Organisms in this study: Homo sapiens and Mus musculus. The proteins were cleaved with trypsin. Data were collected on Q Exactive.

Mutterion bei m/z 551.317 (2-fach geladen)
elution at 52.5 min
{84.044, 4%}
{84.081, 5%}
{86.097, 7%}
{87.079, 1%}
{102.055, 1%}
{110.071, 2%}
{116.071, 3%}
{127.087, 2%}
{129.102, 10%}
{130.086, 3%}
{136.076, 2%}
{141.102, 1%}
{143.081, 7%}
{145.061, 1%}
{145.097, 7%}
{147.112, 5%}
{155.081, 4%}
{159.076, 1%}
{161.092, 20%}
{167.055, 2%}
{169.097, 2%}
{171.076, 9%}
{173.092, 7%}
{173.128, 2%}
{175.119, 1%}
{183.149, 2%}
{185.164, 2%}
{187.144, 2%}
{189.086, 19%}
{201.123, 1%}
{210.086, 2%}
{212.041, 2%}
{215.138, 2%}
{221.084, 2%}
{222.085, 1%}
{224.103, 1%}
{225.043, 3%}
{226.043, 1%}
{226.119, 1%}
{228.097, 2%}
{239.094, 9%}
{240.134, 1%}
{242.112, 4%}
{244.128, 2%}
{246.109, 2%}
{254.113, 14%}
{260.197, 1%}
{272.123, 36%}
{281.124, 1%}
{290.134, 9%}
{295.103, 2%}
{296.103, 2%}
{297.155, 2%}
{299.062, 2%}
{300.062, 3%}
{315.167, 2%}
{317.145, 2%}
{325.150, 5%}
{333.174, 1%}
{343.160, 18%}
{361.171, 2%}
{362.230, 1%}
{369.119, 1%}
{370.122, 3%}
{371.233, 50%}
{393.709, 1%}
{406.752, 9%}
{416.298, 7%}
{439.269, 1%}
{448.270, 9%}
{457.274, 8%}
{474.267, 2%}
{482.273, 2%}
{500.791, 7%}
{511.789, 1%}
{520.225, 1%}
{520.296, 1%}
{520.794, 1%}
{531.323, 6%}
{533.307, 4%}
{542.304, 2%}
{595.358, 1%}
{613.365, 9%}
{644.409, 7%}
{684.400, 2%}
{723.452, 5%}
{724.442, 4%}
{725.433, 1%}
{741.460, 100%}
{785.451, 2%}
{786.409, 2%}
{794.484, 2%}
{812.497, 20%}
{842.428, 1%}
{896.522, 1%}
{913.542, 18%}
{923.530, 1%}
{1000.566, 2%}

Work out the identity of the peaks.
K-NH3 immonium = 84.081, L/I immonium = 86.097, y1-H2O = 129.102, y1-NH3 = 130.086, int(AP-CO) = 141.102, int(TA-CO) = 145.097, y1 = 147.112, int(TA-H2O) = 155.081, a2 = 161.092, int(AP) = 169.097, b2-H2O = 171.076, int(TA) = 173.092, b2 = 189.086, y2 = 260.197, b3-H2O = 272.123, b3 = 290.134, a4 = 333.174, b4-H2O = 343.160, b4 = 361.171, y6-H2O++ = 362.230, y6++ = 371.233, y7++ = 406.752, y3 = 416.298, y8-H2O++ = 448.270, y8++ = 457.274, int(PLDR) = 482.273, y9++ = 500.791, y4 = 531.323, precursor-H2O++ = 542.304, int(PLDRL) = 595.358, y5 = 644.409, y6-H2O = 723.452, y6 = 741.460, y7-H2O = 794.484, y7 = 812.497, b8 = 842.428, y8-NH3 = 896.522, y8 = 913.542

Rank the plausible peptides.
TSTAPLDRLK
Match probability: 0.99

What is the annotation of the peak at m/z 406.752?
The ion at m/z 406.752 is y7++, corresponding to the last 7 residues (APLDRLK), charge 2+.

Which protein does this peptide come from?
Mitochondrial adenyl nucleotide antiporter SLC25A24 (SLC25A24, Q6NUK1, Homo sapiens), residues 210 to 219; it is shared, with other genes numbering 1.

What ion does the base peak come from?
m/z 741.460 is due to y6, that is, the last 6 residues (PLDRLK), charge 1+.

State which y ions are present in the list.
y1, y2, y3, y4, y5, y6, y7, y8 and y9.